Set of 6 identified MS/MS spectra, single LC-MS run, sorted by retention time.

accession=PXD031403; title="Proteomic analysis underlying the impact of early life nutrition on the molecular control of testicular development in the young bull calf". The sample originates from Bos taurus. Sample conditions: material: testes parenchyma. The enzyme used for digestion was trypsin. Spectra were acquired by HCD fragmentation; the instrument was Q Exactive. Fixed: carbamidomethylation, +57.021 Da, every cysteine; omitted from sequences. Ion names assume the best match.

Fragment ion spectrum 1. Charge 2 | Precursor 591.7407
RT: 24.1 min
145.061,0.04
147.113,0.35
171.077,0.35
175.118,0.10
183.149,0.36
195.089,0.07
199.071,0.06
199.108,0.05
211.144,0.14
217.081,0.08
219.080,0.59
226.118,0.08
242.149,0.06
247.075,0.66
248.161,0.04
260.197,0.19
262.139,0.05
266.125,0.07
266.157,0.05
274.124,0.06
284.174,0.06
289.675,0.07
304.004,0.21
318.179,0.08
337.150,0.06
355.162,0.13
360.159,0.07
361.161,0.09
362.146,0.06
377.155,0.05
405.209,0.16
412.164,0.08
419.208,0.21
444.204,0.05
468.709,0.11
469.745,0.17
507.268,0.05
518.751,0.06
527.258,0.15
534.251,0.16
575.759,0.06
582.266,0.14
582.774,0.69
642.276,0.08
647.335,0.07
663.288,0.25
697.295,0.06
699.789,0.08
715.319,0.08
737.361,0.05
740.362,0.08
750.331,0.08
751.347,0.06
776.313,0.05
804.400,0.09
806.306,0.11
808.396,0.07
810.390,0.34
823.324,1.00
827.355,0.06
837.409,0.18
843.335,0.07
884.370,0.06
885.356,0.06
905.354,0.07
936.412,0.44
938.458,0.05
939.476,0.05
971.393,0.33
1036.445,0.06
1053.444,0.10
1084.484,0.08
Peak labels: 147.113 y1, 318.179 y3, 405.209 y4, 534.251 y5, 663.288 y6, 823.324 y7, 412.164 y7^2+, 936.412 y8, 468.709 y8^2+, 247.075 b2, 360.159 b3, 806.306 y7-NH3, 219.080 a2
Sequences that fit:
#1 DMICEESGNK, 99%

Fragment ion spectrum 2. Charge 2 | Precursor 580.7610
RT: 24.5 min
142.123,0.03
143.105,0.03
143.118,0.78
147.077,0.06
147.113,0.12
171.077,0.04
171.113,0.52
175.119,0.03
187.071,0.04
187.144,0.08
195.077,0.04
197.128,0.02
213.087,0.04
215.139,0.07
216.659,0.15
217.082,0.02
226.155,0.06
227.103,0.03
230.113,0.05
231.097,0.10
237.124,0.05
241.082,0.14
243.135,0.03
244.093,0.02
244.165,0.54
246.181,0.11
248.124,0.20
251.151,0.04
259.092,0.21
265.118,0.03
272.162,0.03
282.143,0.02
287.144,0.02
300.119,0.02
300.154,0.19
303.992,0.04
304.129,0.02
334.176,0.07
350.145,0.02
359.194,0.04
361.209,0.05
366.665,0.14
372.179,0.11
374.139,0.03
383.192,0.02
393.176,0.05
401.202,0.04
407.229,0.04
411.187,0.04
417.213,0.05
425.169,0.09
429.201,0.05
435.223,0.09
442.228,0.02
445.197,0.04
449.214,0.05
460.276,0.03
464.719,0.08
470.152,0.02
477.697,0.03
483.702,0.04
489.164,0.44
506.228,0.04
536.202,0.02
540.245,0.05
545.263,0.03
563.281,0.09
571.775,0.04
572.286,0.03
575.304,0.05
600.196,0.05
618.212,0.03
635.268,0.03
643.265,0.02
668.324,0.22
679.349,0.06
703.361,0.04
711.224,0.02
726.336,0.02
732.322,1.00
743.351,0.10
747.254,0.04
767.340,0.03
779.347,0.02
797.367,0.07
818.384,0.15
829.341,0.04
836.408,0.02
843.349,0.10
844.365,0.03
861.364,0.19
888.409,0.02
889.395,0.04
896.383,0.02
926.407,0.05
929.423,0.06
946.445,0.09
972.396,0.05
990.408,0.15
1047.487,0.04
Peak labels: 147.113 y1, 244.165 y2, 359.194 y3, 506.228 y4, 635.268 y5, 732.322 y6, 366.665 y6^2+, 861.364 y7, 990.408 y8, 171.113 b2, 300.154 b3, 429.201 b4, 226.155 y2-H2O, 442.228 y4-CH4SO, 668.324 y6-CH4SO, 797.367 y7-CH4SO, 843.349 y7-H2O, 926.407 y8-CH4SO, 972.396 y8-H2O, 282.143 b3-H2O, 411.187 b4-H2O, 143.118 a2, 272.162 a3, 401.202 a4, 213.087 internal-DP, 215.139 internal-LE-CO, 227.103 internal-EP, 231.097 internal-EE-CO, 241.082 internal-EE-H2O, 243.135 internal-LE, 259.092 internal-EE, 372.179 internal-LEE, 374.139 internal-PEM[Oxidation], 489.164 internal-PEM[Oxidation]D
Sequences that fit:
#1 GLEEPEM[Oxidation]DPK, 99%

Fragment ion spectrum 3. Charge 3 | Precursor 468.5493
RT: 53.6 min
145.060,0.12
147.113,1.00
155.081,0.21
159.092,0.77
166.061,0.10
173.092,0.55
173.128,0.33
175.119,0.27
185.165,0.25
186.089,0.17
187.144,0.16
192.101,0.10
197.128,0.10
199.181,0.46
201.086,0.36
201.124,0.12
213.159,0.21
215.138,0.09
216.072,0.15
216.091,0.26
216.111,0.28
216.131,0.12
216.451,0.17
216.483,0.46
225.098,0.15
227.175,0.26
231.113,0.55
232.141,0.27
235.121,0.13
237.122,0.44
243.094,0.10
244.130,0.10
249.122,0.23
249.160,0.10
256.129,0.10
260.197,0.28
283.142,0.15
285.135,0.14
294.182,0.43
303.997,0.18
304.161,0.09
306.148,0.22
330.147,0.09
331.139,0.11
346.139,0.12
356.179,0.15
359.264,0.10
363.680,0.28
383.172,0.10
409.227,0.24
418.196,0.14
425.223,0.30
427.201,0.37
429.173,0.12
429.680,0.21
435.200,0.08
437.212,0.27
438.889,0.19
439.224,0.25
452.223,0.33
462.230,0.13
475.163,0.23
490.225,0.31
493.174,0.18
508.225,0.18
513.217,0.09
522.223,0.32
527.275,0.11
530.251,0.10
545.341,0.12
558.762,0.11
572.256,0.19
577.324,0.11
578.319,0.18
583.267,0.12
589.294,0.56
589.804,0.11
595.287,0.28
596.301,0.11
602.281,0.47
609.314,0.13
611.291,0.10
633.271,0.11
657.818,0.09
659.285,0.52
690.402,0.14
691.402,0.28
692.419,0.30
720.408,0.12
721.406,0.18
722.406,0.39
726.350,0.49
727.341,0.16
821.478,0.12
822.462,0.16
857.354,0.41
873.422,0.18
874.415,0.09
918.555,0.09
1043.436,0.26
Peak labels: 175.119 y1, 232.141 y2, 490.225 y4, 589.294 y5, 726.350 y6, 363.680 y6^2+, 873.422 y7, 437.212 y7^2+, 530.251 y8^2+, 558.762 y9^2+, 602.281 y10^2+, 201.086 b2, 513.217 b5-H2O, 173.092 a2, 331.139 internal-SGW, 159.092 Imm-W
Sequences that fit:
#1 AESGWFHVEEGR, 99%

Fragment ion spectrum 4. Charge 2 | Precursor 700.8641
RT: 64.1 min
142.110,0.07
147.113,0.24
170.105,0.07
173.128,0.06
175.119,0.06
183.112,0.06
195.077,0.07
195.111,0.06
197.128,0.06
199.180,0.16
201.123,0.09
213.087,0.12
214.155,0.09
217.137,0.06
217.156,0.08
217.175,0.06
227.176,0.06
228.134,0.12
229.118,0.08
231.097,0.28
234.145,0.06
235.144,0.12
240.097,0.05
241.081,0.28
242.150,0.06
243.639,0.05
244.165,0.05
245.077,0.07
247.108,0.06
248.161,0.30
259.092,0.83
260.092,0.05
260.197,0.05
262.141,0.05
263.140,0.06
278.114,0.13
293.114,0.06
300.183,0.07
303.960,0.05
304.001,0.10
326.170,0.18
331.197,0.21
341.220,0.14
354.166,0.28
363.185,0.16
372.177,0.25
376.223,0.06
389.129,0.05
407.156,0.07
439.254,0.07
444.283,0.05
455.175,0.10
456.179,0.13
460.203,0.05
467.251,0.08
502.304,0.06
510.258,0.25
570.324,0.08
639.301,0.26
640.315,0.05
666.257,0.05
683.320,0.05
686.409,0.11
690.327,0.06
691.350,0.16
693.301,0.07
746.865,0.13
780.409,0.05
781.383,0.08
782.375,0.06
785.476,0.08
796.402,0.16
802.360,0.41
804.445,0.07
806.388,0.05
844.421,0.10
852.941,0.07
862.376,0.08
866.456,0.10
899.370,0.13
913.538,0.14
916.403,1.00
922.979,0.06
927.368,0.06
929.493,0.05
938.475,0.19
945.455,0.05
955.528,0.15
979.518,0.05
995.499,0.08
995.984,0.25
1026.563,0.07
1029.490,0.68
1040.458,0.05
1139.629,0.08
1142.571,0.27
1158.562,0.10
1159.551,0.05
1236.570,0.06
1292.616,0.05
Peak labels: 147.113 y1, 234.145 y2, 331.197 y3, 444.283 y4, 686.409 y6, 785.476 y7, 913.538 y8, 260.092 b3, 389.129 b4
Sequences that fit:
#1 GSDEVQVLELPSK, 90%
Another precursor seems to contribute: EEIINYEFDTK (2+), giving 248.161 y2, 259.092 b2, 363.185 y3, 372.177 b3, 510.258 y4, 639.301 y5, 802.360 y6, 916.403 y7, 1029.490 y8, 1142.571 y9

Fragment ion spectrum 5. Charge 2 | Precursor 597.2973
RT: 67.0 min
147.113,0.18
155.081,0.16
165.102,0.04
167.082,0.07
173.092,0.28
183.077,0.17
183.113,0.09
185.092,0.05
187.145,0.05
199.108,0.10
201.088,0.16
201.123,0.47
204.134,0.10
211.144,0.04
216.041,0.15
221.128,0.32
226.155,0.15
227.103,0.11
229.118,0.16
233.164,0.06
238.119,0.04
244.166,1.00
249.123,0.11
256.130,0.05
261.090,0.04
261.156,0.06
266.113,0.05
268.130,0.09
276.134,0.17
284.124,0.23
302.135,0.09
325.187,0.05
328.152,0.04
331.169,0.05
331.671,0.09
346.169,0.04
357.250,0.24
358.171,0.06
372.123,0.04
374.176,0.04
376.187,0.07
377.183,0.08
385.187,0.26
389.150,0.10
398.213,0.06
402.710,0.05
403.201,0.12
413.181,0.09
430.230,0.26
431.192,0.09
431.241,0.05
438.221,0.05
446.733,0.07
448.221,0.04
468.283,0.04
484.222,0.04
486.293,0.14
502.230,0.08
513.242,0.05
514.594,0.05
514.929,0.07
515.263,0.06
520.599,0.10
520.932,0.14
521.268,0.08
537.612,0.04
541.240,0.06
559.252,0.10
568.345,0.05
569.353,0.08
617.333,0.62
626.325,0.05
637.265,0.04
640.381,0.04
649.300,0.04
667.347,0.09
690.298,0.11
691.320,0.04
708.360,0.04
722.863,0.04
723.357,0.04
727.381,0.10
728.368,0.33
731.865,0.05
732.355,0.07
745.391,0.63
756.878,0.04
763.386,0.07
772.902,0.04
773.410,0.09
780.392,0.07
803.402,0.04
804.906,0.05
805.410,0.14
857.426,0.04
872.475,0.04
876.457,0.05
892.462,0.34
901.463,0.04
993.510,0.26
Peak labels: 147.113 y1, 244.166 y2, 357.250 y3, 486.293 y4, 617.333 y5, 745.391 y6, 892.462 y7, 446.733 y7^2+, 993.510 y8, 201.088 b2, 302.135 b3, 226.155 y2-H2O, 468.283 y4-H2O, 727.381 y6-H2O, 728.368 y6-NH3, 438.221 y7-NH3^2+, 183.077 b2-H2O, 284.124 b3-H2O, 431.192 b4-H2O, 559.252 b5-H2O, 690.298 b6-H2O, 173.092 a2, 211.144 internal-LP, 221.128 internal-TF-CO, 249.123 internal-TF, 261.090 internal-ME, 276.134 internal-FQ, 374.176 internal-MEL, 377.183 internal-TFQ, 389.150 internal-QME, 448.221 internal-ATFQ, 502.230 internal-QMEL
Sequences that fit:
#1 EATFQMELPK, 99%

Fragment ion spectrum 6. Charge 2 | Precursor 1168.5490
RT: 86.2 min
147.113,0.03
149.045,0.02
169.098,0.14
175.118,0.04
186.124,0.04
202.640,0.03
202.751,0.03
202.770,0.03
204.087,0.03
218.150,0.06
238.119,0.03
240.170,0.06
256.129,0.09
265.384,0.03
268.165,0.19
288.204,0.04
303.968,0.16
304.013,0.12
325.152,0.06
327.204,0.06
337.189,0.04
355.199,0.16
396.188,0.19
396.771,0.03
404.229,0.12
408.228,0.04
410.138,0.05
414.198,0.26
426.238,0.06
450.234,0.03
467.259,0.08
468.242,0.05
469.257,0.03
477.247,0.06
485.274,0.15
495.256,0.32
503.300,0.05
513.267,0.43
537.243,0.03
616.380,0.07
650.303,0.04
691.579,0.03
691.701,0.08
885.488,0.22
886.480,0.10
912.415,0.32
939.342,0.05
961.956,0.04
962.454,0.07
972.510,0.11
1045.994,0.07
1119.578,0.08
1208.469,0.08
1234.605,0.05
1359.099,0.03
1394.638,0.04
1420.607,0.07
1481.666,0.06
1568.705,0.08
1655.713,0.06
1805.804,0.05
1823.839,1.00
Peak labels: 147.113 y1, 218.150 y2, 404.229 y3, 503.300 y4, 616.380 y5, 885.488 y8, 972.510 y9, 1119.578 y10, 1234.605 y11, 1394.638 y12, 1481.666 y13, 1568.705 y14, 1655.713 y15, 1823.839 y17, 912.415 y17^2+, 961.956 y18^2+, 1045.994 y20^2+, 414.198 b5, 513.267 b6, 1805.804 y17-H2O, 325.152 b4-H2O, 396.188 b5-H2O, 495.256 b6-H2O, 485.274 a6, 169.098 internal-PA, 238.119 internal-ASP-H2O, 256.129 internal-ASP, 268.165 internal-PAV, 355.199 internal-SPAV, 962.454 y18^2+ M+1
Sequences that fit:
#1 SASPAVPASSSCDFSPGDLVWAK, 99%